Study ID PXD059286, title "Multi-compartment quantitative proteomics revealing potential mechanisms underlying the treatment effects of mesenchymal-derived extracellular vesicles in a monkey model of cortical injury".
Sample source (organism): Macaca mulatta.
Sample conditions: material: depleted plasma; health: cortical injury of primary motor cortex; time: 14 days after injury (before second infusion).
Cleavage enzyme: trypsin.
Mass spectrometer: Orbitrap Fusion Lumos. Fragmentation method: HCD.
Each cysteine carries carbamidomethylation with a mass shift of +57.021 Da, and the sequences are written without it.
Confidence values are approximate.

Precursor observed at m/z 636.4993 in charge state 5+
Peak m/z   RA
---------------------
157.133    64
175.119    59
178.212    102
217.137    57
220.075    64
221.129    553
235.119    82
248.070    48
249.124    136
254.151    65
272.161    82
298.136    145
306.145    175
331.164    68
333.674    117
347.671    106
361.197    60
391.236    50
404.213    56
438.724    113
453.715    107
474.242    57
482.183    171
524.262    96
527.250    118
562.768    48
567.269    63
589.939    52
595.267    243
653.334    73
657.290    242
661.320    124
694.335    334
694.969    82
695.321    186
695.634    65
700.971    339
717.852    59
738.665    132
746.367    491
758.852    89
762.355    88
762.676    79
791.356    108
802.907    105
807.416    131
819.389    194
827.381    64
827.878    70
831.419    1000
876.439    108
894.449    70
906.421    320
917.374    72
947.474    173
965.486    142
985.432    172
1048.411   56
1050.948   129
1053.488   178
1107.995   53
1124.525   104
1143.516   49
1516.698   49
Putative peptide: CSPHLVLSALMSDNHGATYAFSGTHYWR
Confidence: secure
Calculated mass: 3177.4549 Da; Precursor mass error: +1.6 ppm; Bonds covered: 20 of 27; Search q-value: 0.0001
Annotated peaks: 175.119 is y(1) | 220.075 is a(2) | 235.119 is int(PH) | 248.070 is b(2) | 254.151 is int(LSA-H2O) | 272.161 is int(LSA) | 298.136 is b(5)^2 | 306.145 is int(AFS) | 331.164 is y(4)^2 | 347.671 is b(6)^2 | 361.197 is y(2) | 404.213 is b(7)^2 | 438.724 is b(8)-H2O^2 | 453.715 is y(7)^2 | 474.242 is b(9)-H2O^2 | 482.183 is b(4) | 524.262 is y(3) | 527.250 is y(8)^2 | 562.768 is y(9)^2 | 567.269 is a(5) | 589.939 is y(15)^3 | 595.267 is b(5) | 657.290 is y(17)^3 | 661.320 is y(4) | 694.335 is b(6) | 700.971 is y(18)^3 | 738.665 is y(19)^3 | 758.852 is y(13)^2 | 791.356 is y(21)^3 | 807.416 is b(7) | 819.389 is y(6) | 827.381 is y(14)^2 | 827.878 is y(14)^2 13C | 876.439 is b(8)-H2O | 894.449 is b(8) | 906.421 is y(7) | 947.474 is b(9)-H2O | 965.486 is b(9) | 985.432 is y(17)^2 | 1050.948 is y(18)^2 | 1053.488 is y(8) | 1124.525 is y(9) | 1516.698 is y(13)